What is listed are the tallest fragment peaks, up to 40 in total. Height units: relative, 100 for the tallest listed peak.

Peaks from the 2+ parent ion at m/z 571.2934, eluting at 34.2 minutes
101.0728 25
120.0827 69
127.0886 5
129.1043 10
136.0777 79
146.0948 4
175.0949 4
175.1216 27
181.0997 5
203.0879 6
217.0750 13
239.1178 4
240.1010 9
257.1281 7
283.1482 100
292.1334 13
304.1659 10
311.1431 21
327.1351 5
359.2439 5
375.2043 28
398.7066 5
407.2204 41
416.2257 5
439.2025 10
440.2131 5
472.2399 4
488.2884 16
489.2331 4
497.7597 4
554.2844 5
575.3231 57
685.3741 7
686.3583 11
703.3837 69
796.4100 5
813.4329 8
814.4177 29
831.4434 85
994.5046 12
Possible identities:
1) FYQQSLAER (almost certain)
Chemical formula: C51H76N14O16; Calculated mass: 1140.5564 Da; Matched intensity: 88%; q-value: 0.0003
Identified fragments:
283.15  a2
831.44  y7
136.08  imm. Y
120.08  imm. F
703.38  y6
575.32  y5
407.22  y7-H2O 2+
814.42  y7-NH3
375.20  y3
175.12  y1
101.07  imm. Q
311.14  b2
488.29  y4
292.13  internal-YQ
994.50  y8
686.36  y6-NH3
304.17  y2
439.20  b3
813.43  y7-H2O
257.13  internal-QQ
685.37  y6-H2O
416.23  y7 2+
497.76  y8 2+

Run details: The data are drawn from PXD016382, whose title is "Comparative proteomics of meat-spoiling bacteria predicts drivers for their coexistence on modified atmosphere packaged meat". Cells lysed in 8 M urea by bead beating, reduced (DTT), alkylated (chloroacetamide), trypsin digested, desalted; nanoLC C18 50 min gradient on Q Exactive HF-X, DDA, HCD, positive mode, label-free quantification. The peptides come from proteins digested with trypsin. Acquisition: HCD on Q Exactive HF-X.